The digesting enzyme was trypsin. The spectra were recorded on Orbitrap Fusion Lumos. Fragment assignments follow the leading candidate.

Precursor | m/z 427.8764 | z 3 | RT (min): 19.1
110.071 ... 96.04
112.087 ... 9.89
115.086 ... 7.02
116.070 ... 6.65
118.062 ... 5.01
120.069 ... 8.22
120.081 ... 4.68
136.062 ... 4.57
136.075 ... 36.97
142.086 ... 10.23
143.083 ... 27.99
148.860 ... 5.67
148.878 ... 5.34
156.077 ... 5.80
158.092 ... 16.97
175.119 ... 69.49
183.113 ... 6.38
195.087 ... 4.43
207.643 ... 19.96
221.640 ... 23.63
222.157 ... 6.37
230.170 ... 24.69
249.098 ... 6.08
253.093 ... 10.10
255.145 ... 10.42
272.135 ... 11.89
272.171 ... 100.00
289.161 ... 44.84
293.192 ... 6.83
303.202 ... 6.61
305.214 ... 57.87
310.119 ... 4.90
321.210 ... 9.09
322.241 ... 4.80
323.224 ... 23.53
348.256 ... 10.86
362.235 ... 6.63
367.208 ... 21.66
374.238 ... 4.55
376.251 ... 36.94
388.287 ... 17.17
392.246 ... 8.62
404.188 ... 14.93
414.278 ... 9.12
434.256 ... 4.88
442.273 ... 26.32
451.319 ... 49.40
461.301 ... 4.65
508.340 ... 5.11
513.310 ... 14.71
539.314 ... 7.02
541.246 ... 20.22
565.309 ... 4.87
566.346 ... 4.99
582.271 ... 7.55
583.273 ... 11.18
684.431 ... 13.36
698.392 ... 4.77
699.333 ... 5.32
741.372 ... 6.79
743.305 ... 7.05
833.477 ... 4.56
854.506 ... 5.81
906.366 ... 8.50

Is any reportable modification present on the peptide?
Yes, it has a TMTpro tag on the N-terminus.

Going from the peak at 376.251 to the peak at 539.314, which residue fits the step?
The spacing of 163.063 matches tyrosine (Y), whose residue mass is 163.063.

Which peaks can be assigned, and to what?
175.119 [y1] | 289.161 [y2] | 404.188 [y3] | 541.246 [y4] | 743.305 [y6] | 906.366 [y7] | 376.251 [b1] | 539.314 [b2] | 741.372 [b4] | 158.092 [y1-NH3] | 272.135 [y2-NH3] | 348.256 [a1] | 110.071 [imm(H)] | 112.087 [imm(R-NH3)] | 136.075 [imm(Y)] | 305.214 [cleaved tag]

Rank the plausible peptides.
[TMTpro]-AYSDHDNR (0.99)

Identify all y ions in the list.
y1, y2, y3, y4, y6 and y7.